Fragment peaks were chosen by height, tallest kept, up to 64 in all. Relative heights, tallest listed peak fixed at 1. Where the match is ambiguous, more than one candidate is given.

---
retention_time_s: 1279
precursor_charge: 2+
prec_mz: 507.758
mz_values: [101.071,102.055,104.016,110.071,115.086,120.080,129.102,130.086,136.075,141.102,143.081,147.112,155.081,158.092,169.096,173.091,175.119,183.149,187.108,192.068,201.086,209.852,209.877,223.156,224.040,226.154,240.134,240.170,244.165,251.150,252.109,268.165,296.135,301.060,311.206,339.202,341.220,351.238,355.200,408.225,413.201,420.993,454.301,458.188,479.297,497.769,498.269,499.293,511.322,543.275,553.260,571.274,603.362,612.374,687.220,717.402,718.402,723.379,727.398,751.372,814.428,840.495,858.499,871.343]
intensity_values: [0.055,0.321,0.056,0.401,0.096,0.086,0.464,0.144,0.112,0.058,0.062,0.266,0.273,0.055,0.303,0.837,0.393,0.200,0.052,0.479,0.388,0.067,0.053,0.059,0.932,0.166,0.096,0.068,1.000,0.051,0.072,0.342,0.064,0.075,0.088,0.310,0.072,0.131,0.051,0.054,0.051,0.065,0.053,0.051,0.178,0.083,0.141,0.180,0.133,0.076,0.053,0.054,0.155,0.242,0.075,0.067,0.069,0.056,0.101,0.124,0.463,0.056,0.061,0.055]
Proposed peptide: AESDTGPIPK, probability 0.99
Molecular formula: C43H71N11O17
Intensity explained: 43%
Backbone bonds with an ion: 7 of 9
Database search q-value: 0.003
Observed mass: 1013.501 Da
Cleavage: one end was not made by the enzyme
Order not shown by the fragments: A1-E2, P7-I8
Marked peaks:
102.06: E immonium
129.10: y1-H2O
130.09: y1-NH3
147.11: y1
173.09: a2
201.09: b2
226.15: y2-H2O
244.17: y2
268.17: internal GPI
355.20: y7-H2O++
454.30: y4
511.32: y5
612.37: y6
727.40: y7
814.43: y8

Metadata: Digestion of the proteins employed trypsin. Spectra from Q Exactive HF.